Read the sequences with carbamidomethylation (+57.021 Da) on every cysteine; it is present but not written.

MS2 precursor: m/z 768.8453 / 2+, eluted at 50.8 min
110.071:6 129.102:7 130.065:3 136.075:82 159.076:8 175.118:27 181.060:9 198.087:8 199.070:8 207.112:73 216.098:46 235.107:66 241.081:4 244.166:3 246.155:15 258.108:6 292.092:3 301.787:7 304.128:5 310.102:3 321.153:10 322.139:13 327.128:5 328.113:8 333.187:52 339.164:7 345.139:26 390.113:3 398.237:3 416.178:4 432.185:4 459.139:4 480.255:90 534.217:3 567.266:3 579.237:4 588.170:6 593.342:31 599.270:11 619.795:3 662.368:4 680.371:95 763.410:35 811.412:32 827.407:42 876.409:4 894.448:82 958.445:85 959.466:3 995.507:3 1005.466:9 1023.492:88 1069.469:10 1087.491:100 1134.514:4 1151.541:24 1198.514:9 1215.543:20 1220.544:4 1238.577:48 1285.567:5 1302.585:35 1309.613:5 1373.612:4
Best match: YASQEMM(ox)SIFSAR
Match confidence: 65%
Could also be: YASQEM(ox)MSIFSAR (30%)
Too few site-determining ions to place the modification firmly.
From protein: Adenylosuccinate lyase (SMACR_05360, A0A8S8ZNG2)
Protein positions: 15-27
Species: Sordaria macrospora
Observed mass: 1535.676 Da
Peak labels (top candidate): 175.12 y1; 246.16 y2; 333.19 y3; 480.26 y4; 593.34 y5; 680.37 y6; 827.41 y7; 958.45 y8; 1087.49 y9; 1215.54 y10; 1302.59 y11; 1373.61 y12; 235.11 b2; 322.14 b3; 579.24 b5; 763.41 y7-64; 894.45 y8-64; 1023.49 y9-64; 1069.47 y9-18; 1151.54 y10-64; 1198.51 y10-17; 599.27 y10-18^2; 1238.58 y11-64; 1309.61 y12-64; 304.13 b3-18; 432.19 b4-18; 207.11 a2; 159.08 internal AS; 198.09 internal SQ-18; 216.10 internal SQ; 258.11 internal QE; 327.13 internal SQE-18; 345.14 internal SQE; 416.18 internal ASQE; 136.08 imm. Y

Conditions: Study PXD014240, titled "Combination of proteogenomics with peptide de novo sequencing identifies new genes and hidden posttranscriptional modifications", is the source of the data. Organism(s): Sordaria macrospora. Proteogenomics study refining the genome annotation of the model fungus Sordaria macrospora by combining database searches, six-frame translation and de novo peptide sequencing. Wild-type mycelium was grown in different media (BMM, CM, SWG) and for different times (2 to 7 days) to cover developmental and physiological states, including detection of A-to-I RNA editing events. Conditions of this sample: strain: R19027 (wild type); genotype: wild type; genome: PRJNA391581; material: mycelium; time: 7 days; medium: BMM liquid medium; method: trypsin digestion, pH 8. Enzymatic digestion was performed using trypsin.